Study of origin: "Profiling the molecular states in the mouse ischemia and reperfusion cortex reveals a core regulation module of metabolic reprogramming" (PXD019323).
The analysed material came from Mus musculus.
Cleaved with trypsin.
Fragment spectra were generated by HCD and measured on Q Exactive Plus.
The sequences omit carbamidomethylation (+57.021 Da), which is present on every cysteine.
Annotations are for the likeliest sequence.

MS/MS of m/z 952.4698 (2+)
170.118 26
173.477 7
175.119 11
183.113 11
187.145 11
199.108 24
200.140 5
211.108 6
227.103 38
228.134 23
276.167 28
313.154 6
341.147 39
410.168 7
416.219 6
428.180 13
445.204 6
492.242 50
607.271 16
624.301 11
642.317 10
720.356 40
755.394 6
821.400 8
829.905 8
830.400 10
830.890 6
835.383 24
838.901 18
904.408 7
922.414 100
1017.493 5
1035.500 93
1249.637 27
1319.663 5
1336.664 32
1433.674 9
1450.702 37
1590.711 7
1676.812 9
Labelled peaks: 175.119: y1 +R | 276.167: y2 +T | 492.242: y4 +SE | 607.271: y5 +D | 720.356: y6 +L | 835.383: y7 +D | 922.414: y8 +S | 1035.500: y9 +L | 1249.637: y10 +K[hydroxyisobutyryl] | 1336.664: y11 +S | 1450.702: y12 +N | 1676.812: y14 +PE | 838.901: y14++ | 228.134: b2 +IN | 904.408: y8-H2O | 1017.493: y9-H2O | 1433.674: y12-NH3 | 829.905: y14-H2O++ | 830.400: y14-NH3++ | 211.108: b2-NH3 | 200.140: a2 | 199.108: int(PE-CO) | 227.103: int(PE) | 341.147: int(NPE) | 416.219: int(NSK[hydroxyisobutyryl]) | 428.180: int(PENS) | 755.394: int(PENSK[hydroxyisobutyryl]L)
Leading candidate: INPENSK[hydroxyisobutyryl]LSDLDSETR [90%]
Theoretical neutral mass: 1902.9171 Da | Intensity explained: 85% | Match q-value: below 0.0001 | Neutral mass: 1902.925 Da